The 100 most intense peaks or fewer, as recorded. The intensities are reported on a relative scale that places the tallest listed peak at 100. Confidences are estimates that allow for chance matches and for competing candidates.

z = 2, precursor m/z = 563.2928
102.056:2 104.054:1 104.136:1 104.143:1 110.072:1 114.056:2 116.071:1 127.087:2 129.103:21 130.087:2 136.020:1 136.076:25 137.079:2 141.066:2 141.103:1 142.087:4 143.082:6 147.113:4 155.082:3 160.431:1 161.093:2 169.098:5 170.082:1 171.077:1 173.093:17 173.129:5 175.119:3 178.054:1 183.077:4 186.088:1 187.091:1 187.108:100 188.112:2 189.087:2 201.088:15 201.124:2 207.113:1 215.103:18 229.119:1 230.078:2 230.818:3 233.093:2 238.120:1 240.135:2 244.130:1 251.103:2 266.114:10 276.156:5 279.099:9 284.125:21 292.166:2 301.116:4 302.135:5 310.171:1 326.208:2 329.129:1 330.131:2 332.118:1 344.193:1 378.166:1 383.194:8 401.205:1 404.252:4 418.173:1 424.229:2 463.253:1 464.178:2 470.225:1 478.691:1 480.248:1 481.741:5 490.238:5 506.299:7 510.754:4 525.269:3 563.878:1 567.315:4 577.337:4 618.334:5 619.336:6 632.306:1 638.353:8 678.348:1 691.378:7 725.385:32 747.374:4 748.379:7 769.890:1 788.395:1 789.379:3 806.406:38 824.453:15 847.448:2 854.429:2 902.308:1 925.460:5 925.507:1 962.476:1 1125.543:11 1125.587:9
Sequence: (ac)-ASTVSAYKEK 99%
Molecular formula: C49H80N12O18
Error: -0.3 ppm
Source protein: Stathmin-3 (Stmn3, O70166)
Protein positions: 2-11
Species: Mus musculus
Fragment ions: imm. E at 102.056; b1 at 114.056; y1-H2O at 129.103; y1-NH3 at 130.087; imm. Y at 136.076; imm. Y M+1 at 137.079; y1 at 147.113; a2 at 173.093; b2-H2O at 183.077; b2 at 201.088; y2 at 276.156; b3-H2O at 284.125; b3 at 302.135; b4-H2O at 383.194; b4 at 401.205; y3 at 404.252; y8 2+ at 463.253; b5-H2O at 470.225; b9 2+ at 490.238; y4 at 567.315; y5 at 638.353; y6 at 725.385; y7 at 824.453; y8 at 925.507; prec at 1125.587

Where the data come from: The sample was sourced from Mus musculus. The proteins had been digested by trypsin. Spectra from Q Exactive HF. Multiply charged fragments may be listed at their singly charged m/z, since the data were charge-deconvoluted.